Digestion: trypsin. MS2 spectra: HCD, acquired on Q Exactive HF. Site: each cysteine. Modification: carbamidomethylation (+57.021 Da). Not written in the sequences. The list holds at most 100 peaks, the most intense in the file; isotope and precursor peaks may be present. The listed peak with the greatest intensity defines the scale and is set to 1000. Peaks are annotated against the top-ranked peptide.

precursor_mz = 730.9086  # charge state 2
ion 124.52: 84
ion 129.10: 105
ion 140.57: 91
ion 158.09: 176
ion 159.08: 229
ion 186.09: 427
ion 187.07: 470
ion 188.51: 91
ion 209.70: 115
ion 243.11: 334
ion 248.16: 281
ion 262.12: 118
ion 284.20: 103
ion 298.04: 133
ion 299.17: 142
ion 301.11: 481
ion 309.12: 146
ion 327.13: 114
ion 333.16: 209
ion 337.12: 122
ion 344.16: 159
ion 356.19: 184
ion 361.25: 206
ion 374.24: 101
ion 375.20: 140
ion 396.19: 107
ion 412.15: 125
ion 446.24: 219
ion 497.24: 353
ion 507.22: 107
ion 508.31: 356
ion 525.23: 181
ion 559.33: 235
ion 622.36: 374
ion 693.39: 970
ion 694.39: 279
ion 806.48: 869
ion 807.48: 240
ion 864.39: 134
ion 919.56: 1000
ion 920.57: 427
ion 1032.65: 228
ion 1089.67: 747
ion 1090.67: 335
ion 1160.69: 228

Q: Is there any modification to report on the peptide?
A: No modification to report.

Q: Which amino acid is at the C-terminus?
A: The residue is lysine (K).

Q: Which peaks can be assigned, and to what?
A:
129.10: y1-H2O
158.09: internal NA-CO
159.08: a2
186.09: internal NA
187.07: b2
243.11: internal NAG
248.16: y2
262.12: internal NF
284.20: internal GLL
299.17: internal LAN
301.11: b3
333.16: internal ANF
356.19: internal NAGL
361.25: y3
375.20: internal NFL
412.15: b5-NH3
446.24: internal LANF
508.31: y4
525.23: b6-NH3
622.36: y5
693.39: y6
694.39: y6 isotope
806.48: y7
807.48: y7 isotope
919.56: y8
1032.65: y9
1089.67: y10
1090.67: y10 isotope
1160.69: y11

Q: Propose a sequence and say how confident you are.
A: GENAGLLLANFLTK
ID confidence: 99%